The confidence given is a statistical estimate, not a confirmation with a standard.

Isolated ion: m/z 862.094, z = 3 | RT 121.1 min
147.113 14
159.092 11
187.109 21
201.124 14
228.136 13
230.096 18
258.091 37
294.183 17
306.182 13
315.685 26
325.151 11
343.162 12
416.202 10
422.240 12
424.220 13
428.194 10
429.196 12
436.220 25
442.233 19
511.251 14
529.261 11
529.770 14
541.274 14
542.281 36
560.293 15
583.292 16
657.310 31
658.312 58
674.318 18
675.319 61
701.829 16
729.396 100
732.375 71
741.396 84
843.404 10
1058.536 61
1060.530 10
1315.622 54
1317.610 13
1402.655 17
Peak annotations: 147.113 y1 +K; 732.375 y6; 1058.536 y9 +PTQ; 529.770 y9^2; 1315.622 y11 +PC(+57.02); 658.312 y11^2; 1402.655 y12 +S; 701.829 y12^2; 843.404 y7-NH3; 201.124 a2; 325.151 internal-EVN-H2O; 343.162 internal-EVN; 424.220 internal-PTQP; 442.233 internal-EVNV
Rank 1: (+42.01)-SVDGVIKEVNVSPC(+57.02)PTQPC(+57.02)QLSK [0.85]; or SVDGVIK(+42.01)EVNVSPC(+57.02)PTQPC(+57.02)QLSK [0.05]
Too few site-determining ions to place the modification firmly.
Modified residues: acetylation on the N-terminus, carbamidomethylation on C14 and carbamidomethylation on C19
Calculated monoisotopic mass: 2583.2673 Da
Share of listed intensity explained: 37%
Protein: NPC intracellular cholesterol transporter 2 (NPC2, P61916)
Measured neutral mass: 2583.260 Da
Residues the ladder does not order: S1-V11, P13-C14, P15-Q17, P18-S22

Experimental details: Species sampled: Homo sapiens. Sample conditions: material: colorectal tissue, microdissected cells (FFPE); clinical group: adenoma. Note that fragmentation was by HCD.